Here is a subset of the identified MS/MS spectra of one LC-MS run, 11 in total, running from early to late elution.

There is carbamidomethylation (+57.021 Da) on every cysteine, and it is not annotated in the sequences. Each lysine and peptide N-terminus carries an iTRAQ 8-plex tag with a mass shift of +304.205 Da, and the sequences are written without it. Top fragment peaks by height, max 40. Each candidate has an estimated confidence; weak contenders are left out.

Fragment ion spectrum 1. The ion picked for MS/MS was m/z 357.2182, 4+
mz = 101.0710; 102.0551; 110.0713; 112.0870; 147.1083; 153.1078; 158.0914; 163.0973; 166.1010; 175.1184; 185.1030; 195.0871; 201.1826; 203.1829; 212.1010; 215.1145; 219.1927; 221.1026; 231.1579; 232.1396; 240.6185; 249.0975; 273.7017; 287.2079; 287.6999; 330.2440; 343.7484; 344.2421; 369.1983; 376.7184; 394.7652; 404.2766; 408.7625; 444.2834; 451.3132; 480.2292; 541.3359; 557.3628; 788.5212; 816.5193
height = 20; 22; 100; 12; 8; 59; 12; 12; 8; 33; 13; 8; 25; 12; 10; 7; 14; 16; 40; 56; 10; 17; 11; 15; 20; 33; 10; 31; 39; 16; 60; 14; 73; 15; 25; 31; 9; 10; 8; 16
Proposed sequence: RIIEIQHGR - confident
Precursor mass error: -5.7 ppm
Explained peaks: 101.0710 = immonium Q; 102.0551 = immonium E; 110.0713 = immonium H; 112.0870 = immonium R-NH3; 158.0914 = y1-NH3; 175.1184 = y1; 185.1030 = y3^2; 195.0871 = int HG; 215.1145 = y2-NH3; 231.1579 = b1^2; 232.1396 = y2; 240.6185 = y4-NH3^2; 287.6999 = b2^2; 344.2421 = b3^2; 369.1983 = y3; 408.7625 = b4^2; 480.2292 = y4-NH3; 557.3628 = b2-NH3; 788.5212 = a4; 816.5193 = b4

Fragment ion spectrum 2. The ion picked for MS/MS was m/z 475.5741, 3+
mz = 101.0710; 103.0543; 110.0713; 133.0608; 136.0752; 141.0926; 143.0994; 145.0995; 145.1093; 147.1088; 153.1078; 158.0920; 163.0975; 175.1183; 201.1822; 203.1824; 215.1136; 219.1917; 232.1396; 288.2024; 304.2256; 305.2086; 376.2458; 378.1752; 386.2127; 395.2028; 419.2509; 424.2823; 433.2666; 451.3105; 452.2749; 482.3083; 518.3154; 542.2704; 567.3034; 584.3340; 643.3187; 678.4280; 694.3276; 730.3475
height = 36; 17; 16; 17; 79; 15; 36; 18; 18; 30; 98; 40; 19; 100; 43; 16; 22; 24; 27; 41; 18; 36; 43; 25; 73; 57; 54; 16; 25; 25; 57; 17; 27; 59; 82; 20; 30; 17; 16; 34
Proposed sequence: FDQSTFYGR - confident
Precursor mass error: -2.4 ppm
Explained peaks: 101.0710 = immonium Q; 136.0752 = immonium Y; 158.0920 = y1-NH3; 175.1183 = y1; 215.1136 = y2-NH3; 232.1396 = y2; 378.1752 = y3-NH3; 395.2028 = y3; 424.2823 = a1; 452.2749 = b1; 542.2704 = y4; 567.3034 = b2; 643.3187 = y5; 730.3475 = y6

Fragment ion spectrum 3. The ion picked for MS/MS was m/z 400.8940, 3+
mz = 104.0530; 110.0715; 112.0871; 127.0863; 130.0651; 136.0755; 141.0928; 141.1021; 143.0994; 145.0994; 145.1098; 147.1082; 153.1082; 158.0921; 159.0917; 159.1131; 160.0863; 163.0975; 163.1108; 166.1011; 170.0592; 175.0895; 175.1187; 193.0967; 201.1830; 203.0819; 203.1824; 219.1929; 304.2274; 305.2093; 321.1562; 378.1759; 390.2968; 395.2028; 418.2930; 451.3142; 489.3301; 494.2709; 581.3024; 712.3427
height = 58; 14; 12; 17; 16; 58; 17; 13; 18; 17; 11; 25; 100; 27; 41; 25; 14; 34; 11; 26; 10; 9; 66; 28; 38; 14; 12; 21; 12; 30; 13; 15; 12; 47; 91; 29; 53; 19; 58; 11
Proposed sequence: LAMSVGYR - confident
Precursor mass error: -3.1 ppm
Explained peaks: 104.0530 = immonium M; 112.0871 = immonium R-NH3; 136.0755 = immonium Y; 158.0921 = y1-NH3; 175.1187 = y1; 305.2093 = whole tag; 321.1562 = y2-NH3; 378.1759 = y3-NH3; 390.2968 = a1; 395.2028 = y3; 418.2930 = b1; 489.3301 = b2; 494.2709 = y4; 581.3024 = y5; 712.3427 = y6

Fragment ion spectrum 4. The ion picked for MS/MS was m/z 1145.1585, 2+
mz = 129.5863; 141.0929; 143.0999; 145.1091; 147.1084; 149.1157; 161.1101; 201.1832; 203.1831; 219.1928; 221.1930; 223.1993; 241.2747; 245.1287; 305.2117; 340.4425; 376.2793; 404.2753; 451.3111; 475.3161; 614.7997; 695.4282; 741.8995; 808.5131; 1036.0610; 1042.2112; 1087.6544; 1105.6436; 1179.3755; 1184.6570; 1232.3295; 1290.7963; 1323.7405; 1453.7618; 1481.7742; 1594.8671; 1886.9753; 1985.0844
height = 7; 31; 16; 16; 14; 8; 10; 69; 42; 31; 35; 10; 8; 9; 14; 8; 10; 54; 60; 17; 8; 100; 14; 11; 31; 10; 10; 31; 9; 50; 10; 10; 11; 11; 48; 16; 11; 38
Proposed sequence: VALSHTRDPAEIPFK - probable
Precursor mass error: -3.4 ppm
Explained peaks: 376.2793 = a1; 404.2753 = b1; 451.3111 = y1; 475.3161 = b2; 695.4282 = y3; 808.5131 = y4; 1105.6436 = y7; 1184.6570 = b8; 1481.7742 = b11; 1594.8671 = b12

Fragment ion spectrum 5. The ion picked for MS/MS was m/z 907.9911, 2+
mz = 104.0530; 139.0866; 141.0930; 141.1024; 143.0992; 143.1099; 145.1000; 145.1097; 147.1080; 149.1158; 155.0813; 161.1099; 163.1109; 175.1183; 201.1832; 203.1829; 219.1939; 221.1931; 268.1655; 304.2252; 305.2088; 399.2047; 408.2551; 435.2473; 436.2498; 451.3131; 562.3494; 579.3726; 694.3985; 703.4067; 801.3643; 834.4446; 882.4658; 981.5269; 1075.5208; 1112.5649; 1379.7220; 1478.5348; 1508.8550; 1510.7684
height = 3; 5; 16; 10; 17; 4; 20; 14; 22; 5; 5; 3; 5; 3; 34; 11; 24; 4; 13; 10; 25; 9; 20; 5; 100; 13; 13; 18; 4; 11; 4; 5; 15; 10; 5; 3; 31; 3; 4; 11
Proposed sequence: MPGIMVGMDQK - confident
Precursor mass error: -2.1 ppm
Explained peaks: 104.0530 = immonium M; 155.0813 = int PG; 268.1655 = int PGI; 305.2088 = whole tag; 399.2047 = int PGIM; 408.2551 = a1; 436.2498 = b1; 451.3131 = y1; 562.3494 = y2-NH3; 579.3726 = y2; 694.3985 = y3; 703.4067 = b4; 834.4446 = b5; 882.4658 = y5; 981.5269 = y6; 1112.5649 = y7; 1379.7220 = y10

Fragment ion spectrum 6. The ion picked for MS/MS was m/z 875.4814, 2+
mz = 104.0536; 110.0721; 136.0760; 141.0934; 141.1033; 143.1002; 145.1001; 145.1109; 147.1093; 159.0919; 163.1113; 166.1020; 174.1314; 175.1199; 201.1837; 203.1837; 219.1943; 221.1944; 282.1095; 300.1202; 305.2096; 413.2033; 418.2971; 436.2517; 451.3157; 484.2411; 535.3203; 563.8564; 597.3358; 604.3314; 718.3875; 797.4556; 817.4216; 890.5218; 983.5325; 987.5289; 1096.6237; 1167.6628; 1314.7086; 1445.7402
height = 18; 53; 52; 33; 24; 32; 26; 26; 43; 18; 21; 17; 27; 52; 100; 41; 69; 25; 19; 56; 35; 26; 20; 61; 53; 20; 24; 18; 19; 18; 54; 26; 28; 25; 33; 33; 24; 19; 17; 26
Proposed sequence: MVIDAVPSVEMVR - probable
Precursor mass error: +0.6 ppm
Explained peaks: 104.0536 = immonium M; 175.1199 = y1; 305.2096 = whole tag; 436.2517 = b1; 535.3203 = b2; 817.4216 = y7; 987.5289 = y9; 1314.7086 = y12

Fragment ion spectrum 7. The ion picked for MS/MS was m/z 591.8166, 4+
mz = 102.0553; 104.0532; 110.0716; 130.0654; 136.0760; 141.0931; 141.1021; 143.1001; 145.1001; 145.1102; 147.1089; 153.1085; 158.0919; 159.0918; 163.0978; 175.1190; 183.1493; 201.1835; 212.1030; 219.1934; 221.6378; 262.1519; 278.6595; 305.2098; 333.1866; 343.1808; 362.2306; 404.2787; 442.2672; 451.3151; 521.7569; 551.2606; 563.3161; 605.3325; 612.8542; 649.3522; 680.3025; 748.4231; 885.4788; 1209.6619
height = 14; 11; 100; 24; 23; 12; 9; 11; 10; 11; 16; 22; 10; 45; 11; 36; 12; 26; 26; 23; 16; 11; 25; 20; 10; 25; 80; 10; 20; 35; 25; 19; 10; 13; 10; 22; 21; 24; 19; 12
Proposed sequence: HNELEDIPNLHVMMVLR - confident
Precursor mass error: -1.0 ppm
Explained peaks: 102.0553 = immonium E; 104.0532 = immonium M; 110.0716 = immonium H; 158.0919 = y1-NH3; 175.1190 = y1; 212.1030 = int PN; 221.6378 = b1^2; 278.6595 = b2^2; 305.2098 = whole tag; 343.1808 = b3^2; 442.2672 = b1; 521.7569 = b6^2; 605.3325 = y10^2; 649.3522 = y5; 748.4231 = y6; 885.4788 = y7; 1209.6619 = y10

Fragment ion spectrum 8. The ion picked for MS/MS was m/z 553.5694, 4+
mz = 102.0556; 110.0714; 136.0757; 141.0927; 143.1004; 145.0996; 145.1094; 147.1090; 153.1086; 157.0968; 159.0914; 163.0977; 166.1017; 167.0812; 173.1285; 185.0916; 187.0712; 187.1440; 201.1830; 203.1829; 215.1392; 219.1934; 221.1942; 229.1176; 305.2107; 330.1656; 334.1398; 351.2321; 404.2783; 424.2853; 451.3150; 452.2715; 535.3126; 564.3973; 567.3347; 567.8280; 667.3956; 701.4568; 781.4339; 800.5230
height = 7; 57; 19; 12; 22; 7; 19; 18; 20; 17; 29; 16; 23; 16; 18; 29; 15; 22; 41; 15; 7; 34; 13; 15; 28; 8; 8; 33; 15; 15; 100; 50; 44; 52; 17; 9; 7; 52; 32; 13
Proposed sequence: FTLDPSLGEFVHIK - confident
Precursor mass error: -3.4 ppm
Explained peaks: 102.0556 = immonium E; 110.0714 = immonium H; 157.0968 = int PS-CO; 167.0812 = int PS-H2O; 185.0916 = int PS; 187.0712 = int GE; 187.1440 = int TL-CO; 215.1392 = int TL; 229.1176 = int LD; 305.2107 = whole tag; 330.1656 = int TLD; 334.1398 = int GEF; 351.2321 = y3^2; 424.2853 = a1; 451.3150 = y1; 535.3126 = b2-H2O; 564.3973 = y2; 567.3347 = y7^2; 701.4568 = y3; 781.4339 = b4; 800.5230 = y4

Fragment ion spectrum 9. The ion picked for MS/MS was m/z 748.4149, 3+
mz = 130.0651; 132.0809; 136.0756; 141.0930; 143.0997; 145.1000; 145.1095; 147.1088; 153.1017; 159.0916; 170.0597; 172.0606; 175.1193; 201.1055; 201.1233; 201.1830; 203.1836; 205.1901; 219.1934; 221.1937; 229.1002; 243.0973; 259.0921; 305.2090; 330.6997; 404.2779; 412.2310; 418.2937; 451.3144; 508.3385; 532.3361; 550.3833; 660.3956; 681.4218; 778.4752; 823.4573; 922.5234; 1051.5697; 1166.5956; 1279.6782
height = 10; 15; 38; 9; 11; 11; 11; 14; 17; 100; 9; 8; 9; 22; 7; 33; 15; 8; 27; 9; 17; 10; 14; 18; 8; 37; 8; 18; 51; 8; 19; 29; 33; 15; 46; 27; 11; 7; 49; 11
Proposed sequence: VQQYVEDIWPMVK - confident
Precursor mass error: -2.3 ppm
Explained peaks: 136.0756 = immonium Y; 159.0916 = immonium W; 201.1055 = int PM-CO; 229.1002 = int PM; 305.2090 = whole tag; 404.2779 = b1; 451.3144 = y1; 532.3361 = b2; 550.3833 = y2; 660.3956 = b3; 681.4218 = y3; 778.4752 = y4; 823.4573 = b4; 922.5234 = b5; 1051.5697 = b6; 1166.5956 = b7; 1279.6782 = b8

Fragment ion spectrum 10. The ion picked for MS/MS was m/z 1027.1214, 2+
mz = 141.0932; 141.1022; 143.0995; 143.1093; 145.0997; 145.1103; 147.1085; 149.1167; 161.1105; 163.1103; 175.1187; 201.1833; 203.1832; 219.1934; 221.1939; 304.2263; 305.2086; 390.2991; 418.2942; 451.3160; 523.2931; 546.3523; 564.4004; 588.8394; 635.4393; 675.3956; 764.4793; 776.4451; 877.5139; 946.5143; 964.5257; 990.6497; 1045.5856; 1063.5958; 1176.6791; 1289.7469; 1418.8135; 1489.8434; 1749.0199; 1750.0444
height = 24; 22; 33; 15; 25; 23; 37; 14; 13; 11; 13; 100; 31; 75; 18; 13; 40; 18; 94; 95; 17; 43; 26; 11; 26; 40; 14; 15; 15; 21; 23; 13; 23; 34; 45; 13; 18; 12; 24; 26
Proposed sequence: LQETTSVLLEALK - confident
Precursor mass error: -0.5 ppm
Explained peaks: 390.2991 = a1; 418.2942 = b1; 451.3160 = y1; 546.3523 = b2; 564.4004 = y2; 635.4393 = y3; 675.3956 = b3; 764.4793 = y4; 776.4451 = b4; 946.5143 = b6-H2O; 964.5257 = b6; 990.6497 = y6; 1045.5856 = b7-H2O; 1063.5958 = b7; 1176.6791 = b8; 1289.7469 = b9; 1418.8135 = b10; 1489.8434 = b11

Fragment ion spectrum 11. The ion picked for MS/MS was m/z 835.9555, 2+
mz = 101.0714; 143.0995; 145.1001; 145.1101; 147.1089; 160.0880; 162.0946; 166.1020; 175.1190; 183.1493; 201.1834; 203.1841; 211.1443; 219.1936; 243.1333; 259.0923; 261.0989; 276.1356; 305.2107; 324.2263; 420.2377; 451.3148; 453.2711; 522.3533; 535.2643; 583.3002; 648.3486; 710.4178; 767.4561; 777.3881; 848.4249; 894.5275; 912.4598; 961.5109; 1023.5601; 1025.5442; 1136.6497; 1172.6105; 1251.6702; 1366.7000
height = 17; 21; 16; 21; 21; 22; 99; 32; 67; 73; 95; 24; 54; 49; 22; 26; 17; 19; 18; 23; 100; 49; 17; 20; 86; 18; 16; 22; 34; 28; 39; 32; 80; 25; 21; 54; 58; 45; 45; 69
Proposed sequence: DDIEAIFQLFR - confident
Precursor mass error: -1.1 ppm
Explained peaks: 101.0714 = immonium Q; 175.1190 = y1; 305.2107 = whole tag; 420.2377 = b1; 535.2643 = b2; 648.3486 = b3; 777.3881 = b4; 848.4249 = b5; 961.5109 = b6; 1023.5601 = y8; 1136.6497 = y9; 1251.6702 = y10

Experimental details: Sample organism: Prorocentrum donghaiense. The study asks how temperature changes the proteome of the marine dinoflagellate Prorocentrum donghaiense. Cultures were acclimated semi-continuously at 19, 22, 25 and 28 °C, and two biological replicates per temperature were combined in one iTRAQ 8-plex set that was fractionated before LC-MS/MS. The sample: material: cells; medium: K medium in filtered seawater (30 psu); itraq mix: 19, 22, 25 and 28 °C, two biological replicates each. The digesting enzyme was trypsin. Run on Q Exactive, fragmented with HCD.